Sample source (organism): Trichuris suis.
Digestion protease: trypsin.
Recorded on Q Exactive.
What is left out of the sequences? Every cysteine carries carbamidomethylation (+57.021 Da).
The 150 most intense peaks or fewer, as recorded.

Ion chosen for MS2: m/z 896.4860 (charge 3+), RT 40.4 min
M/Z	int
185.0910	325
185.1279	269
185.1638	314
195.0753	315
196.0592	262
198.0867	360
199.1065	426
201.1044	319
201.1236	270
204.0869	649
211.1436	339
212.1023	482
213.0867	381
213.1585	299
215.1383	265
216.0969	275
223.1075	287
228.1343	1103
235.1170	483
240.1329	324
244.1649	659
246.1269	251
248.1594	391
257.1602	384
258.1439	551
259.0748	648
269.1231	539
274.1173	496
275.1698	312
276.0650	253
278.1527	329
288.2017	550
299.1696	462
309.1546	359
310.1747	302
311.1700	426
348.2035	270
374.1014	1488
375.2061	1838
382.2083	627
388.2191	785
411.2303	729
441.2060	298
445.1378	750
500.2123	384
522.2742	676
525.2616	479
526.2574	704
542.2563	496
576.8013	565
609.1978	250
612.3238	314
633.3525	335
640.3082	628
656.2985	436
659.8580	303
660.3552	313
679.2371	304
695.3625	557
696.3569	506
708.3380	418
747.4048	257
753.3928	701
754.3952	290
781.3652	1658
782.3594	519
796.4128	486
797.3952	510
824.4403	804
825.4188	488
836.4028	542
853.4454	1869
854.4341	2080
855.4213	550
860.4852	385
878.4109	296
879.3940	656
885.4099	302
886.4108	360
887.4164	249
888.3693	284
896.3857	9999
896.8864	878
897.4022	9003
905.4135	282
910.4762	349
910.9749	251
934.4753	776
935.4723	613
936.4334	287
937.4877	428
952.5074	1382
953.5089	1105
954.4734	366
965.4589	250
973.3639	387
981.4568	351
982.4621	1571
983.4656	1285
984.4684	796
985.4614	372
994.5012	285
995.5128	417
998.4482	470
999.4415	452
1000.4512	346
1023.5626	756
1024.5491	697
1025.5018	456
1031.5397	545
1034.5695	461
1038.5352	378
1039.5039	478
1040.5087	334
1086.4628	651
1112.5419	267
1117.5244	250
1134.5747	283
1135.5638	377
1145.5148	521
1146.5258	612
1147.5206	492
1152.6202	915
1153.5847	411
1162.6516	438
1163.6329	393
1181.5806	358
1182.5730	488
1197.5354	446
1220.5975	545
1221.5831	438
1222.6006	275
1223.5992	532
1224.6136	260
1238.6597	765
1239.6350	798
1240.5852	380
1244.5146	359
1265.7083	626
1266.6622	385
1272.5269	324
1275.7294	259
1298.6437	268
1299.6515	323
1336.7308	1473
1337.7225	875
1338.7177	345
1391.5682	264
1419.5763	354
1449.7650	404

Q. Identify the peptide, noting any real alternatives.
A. INATLPHLYELALGGTAVGTGLNTYK [firm, 99%]

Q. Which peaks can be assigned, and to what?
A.
- y8+, 853.45
- b12+, 1336.73
- y9+, 952.51
- y9+ 13C, 953.51
- b2+, 228.13
- b10+, 1152.62
- b12+ 13C, 1337.72
- b16-NH3++, 824.44
- y13+, 1238.66
- b9+, 1023.56
- y3+, 411.23
- internal PHLYEL, 753.39
- internal PHLYE, 640.31
- b4-H2O+, 382.21
- b11+, 1265.71
- b10++, 576.80
- y6+, 695.36
- internal VGT, 258.14
- y8-NH3+, 836.40
- y7+, 796.41
- y4+, 525.26
- b3+, 299.17
- y5-NH3++, 311.17
- b8+, 860.49
- b10-NH3+, 1135.56
- internal GGT-H2O, 198.09
- b12+ 13C2, 1338.72
- b11++, 633.35
- internal VGT-H2O, 240.13
- b12-NH3++, 660.36
- b12-H2O++, 659.86
- y2+, 310.17
- internal PHLYEL 13C, 754.40
- b10-H2O+, 1134.57
- internal GGT, 216.10
- internal LPH, 348.20
- b7+, 747.40

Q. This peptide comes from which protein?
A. fumarate hydratase (M513_11547, A0A085LRI7), residues 1343 to 1368; number of other genes with the same peptide: 1.